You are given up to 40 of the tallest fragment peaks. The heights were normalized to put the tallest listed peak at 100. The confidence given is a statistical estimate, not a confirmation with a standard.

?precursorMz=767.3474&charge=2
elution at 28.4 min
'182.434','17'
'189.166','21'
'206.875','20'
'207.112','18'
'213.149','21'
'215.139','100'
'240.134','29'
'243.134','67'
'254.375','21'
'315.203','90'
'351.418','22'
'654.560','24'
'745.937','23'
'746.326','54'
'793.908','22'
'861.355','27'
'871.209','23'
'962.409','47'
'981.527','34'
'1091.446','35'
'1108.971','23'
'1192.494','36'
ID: ELVTETDGSGDDPAK
Chance of being right: 99%
Formula: C62H100N16O29 | Monoisotopic mass: 1532.6842 Da | Intensity explained: 59% | Bond coverage: 7 of 14 | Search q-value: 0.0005 | Organism: Chlorobaculum tepidum | Measured neutral mass: 1532.680 Da | Residues whose order the peaks leave open: E1-L2, G8-D12, P13-K15
Labelled peaks:
  215.139 a2
  243.134 b2
  315.203 y3
  746.326 y8
  861.355 y9
  962.409 y10
  1091.446 y11
  1192.494 y12

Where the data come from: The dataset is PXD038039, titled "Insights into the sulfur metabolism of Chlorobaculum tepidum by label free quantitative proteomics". The sample was taken from Chlorobaculum tepidum TLS. Enzyme: trypsin. The peptide ions were fragmented by HCD.